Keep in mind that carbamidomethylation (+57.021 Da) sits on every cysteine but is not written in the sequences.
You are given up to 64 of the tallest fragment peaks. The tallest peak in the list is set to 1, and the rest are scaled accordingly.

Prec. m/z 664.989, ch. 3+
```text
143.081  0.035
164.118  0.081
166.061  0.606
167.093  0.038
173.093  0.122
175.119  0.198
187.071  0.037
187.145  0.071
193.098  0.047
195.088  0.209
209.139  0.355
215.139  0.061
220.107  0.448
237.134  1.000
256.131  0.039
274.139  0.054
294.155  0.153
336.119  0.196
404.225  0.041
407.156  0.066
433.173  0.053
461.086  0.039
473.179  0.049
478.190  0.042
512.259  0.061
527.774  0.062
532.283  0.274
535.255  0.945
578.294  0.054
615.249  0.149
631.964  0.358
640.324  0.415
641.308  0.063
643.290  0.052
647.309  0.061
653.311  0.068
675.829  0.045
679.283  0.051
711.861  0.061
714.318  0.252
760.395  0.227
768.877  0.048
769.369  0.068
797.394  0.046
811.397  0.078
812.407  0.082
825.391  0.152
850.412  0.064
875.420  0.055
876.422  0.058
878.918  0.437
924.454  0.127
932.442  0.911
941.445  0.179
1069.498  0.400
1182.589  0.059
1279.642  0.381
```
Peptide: VHGYDAAPIHGDLDQTQR
Probability: 99%
Elemental formula: C85H129N27O29 | Intensity explained: 77% | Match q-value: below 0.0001 | Source protein: DEAD-box ATP-dependent RNA helicase RhpA (rhlB, A0A0H3C8I9) | Residues: 268-285 | Stretches of unproven order: D5-A6, T16-Q17
Peak annotations:
143.081	int AA
167.093	int HG-CO
175.119	y1
187.071	int DA
195.088	int HG
209.139	a2
220.107	b4-H2O++
237.134	b2
294.155	b3
336.119	int GYD
404.225	y3
407.156	int GYDA
473.179	int HGYD
532.283	y4
535.255	y9++
631.964	y17+++
640.324	y11++
643.290	b6
647.309	y5
675.829	y12++
714.318	b7
760.395	y6
768.877	y14++
850.412	y15++
875.420	y7
876.422	y7 M+1
878.918	y16++
924.454	b9
932.442	y8
1069.498	y9
1182.589	y10
1279.642	y11

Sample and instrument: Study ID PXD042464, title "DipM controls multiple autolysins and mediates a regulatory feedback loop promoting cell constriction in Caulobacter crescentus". The origin of the sample is Caulobacter vibrioides. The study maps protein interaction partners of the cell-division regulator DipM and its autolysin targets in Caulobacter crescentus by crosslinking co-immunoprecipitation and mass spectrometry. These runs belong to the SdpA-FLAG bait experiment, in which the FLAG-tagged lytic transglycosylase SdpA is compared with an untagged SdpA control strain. Recorded for this sample: strain: NA1000 derivative; material: cells; extract: anti-FLAG co-immunoprecipitation after formaldehyde crosslinking. Proteolysis: trypsin. Instrument: Q Exactive Plus, HCD.